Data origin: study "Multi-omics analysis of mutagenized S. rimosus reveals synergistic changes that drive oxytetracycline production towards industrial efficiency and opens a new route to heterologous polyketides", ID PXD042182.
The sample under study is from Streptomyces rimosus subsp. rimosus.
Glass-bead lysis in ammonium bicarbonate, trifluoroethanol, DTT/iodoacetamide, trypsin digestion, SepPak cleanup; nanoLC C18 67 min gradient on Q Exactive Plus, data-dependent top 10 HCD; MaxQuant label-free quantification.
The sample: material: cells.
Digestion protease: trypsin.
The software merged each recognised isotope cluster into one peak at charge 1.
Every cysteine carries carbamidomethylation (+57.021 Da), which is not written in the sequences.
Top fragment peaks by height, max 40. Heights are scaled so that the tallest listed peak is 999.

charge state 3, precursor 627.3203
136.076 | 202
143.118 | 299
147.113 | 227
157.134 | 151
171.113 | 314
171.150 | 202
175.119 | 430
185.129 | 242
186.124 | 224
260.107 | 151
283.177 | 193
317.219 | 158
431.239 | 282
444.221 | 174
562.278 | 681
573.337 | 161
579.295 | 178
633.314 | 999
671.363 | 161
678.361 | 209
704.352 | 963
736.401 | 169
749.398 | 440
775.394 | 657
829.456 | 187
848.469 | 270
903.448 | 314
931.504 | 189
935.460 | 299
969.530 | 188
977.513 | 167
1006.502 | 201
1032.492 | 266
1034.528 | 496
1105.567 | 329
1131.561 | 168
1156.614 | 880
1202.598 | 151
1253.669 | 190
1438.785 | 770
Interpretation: VAELQHAVEGAAAAMQQR
Match confidence: confident
PTMs: none | Formula: C78H130N26O26S | Error: +1.1 ppm | Cleavages seen: 12 of 17 | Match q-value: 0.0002 | Stretches of unproven order: V1-A2, E3-H6
Peak assignments: y5 (633.314); y6 (704.352); y4 (562.278); y7 (775.394); b10 (1034.528); b7 (749.398); y1 (175.119); b11 (1105.567); b2 (171.113); y9 (903.448); a2 (143.118); y3 (431.239); b8 (848.469); y10 (1032.492); b6 (678.361); y11 (1131.561); b9 (977.513); y12 (1202.598); int(MQ) (260.107)